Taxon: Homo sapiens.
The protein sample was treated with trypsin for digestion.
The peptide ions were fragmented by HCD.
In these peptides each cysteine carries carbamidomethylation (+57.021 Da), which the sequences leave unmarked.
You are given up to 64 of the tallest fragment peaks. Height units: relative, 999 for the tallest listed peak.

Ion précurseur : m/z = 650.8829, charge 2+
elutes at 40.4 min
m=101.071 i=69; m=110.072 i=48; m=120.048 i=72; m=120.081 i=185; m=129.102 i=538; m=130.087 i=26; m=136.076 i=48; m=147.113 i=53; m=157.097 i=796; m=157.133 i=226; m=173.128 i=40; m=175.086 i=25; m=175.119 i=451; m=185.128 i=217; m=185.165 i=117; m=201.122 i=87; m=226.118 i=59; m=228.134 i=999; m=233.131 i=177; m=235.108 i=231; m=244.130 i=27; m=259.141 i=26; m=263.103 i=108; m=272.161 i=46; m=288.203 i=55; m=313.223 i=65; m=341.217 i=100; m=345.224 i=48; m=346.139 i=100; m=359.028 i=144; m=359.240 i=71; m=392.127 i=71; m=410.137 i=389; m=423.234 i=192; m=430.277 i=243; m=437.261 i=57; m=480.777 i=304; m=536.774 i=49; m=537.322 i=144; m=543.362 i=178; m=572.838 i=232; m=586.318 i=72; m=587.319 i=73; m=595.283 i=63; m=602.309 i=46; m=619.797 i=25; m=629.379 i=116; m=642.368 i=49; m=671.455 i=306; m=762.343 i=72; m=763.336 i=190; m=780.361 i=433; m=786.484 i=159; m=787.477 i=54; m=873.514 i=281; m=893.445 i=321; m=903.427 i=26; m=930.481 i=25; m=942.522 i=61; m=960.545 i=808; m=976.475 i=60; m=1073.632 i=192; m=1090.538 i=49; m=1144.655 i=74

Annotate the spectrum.
175.119 -> y1; 288.203 -> y2; 359.240 -> y3; 430.277 -> y4; 543.362 -> y5; 671.455 -> y6; 786.484 -> y7; 873.514 -> y8; 437.261 -> y8 2+; 960.545 -> y9; 480.777 -> y9 2+; 1073.632 -> y10; 537.322 -> y10 2+; 572.838 -> y11 2+; 157.097 -> b1; 228.134 -> b2; 341.217 -> b3; 942.522 -> b9; 129.102 -> a1; 313.223 -> a3; 642.368 -> p-NH3 2+; 157.133 -> internal AL-CO; 173.128 -> internal LS-CO; 185.128 -> internal AL; 201.122 -> internal LS; 244.130 -> internal DK; 272.161 -> internal ALS

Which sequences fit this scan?
[+43.0058]-LALSSDKIAALR (prob. 99%)

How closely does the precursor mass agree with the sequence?
The theoretical value, m/z 650.8828, yields a relative error of +0.2 ppm.